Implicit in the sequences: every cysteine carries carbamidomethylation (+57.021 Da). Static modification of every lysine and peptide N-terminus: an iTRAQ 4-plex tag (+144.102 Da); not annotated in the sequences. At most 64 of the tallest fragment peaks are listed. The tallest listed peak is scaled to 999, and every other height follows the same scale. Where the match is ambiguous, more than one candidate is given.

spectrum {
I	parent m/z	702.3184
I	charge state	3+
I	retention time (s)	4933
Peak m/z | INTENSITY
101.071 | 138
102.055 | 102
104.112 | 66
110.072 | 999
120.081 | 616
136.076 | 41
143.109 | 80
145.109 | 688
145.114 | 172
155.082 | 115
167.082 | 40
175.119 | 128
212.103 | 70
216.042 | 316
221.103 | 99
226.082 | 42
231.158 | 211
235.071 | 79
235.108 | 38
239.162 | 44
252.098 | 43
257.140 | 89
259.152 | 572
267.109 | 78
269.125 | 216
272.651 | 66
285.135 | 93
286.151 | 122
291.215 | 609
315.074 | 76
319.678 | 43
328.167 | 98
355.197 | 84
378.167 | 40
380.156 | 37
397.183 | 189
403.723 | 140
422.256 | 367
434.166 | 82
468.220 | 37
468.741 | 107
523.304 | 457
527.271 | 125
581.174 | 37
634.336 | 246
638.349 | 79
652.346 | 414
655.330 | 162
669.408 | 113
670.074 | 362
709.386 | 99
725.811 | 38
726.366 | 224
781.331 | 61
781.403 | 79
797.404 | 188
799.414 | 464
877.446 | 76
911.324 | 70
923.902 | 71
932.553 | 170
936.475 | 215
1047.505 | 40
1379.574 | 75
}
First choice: NPGNQAAY(ph)EHFETMK
How sure: secure
Other candidates: none in contention
PTMs: phosphorylation on Y8; Chemical formula: C83[13C]6H134N23[15N]2O30PS; Intensity explained: 77%; Bonds covered: 11 of 14; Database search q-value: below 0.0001; Organism: Mus musculus
Identified fragments:
101.071: Imm-Q
102.055: Imm-E
110.072: Imm-H
120.081: Imm-F
136.076: Imm-Y
145.109: intact tag
155.082: int(PG)
216.042: Imm-Y(ph)
231.158: a1
257.140: int(HF-28)
259.152: b1
267.109: int(EH)
269.125: int(PGN)
285.135: int(HF)
291.215: y1
315.074: int(AY(ph))
378.167: int(FET)
397.183: int(PGNQ)
422.256: y2
468.220: int(PGNQA)
468.741: y6^2+
523.304: y3
527.271: b4
581.174: int(AY(ph)EH)
634.336: y4-18
652.346: y4
655.330: b5
725.811: y10^2+
726.366: b6
781.331: y11-17^2+
781.403: y5-18
797.404: b7
799.414: y5
923.902: y14^2+
936.475: y6
1047.505: y7-18
1379.574: y9

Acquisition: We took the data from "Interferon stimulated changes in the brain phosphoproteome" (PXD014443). The origin of the sample is Mus musculus. The sample: material: primary astrocytes; extract: singly phosphorylated peptides; fraction: 2. Enzyme used for proteolysis: trypsin. Data acquired on Q Exactive.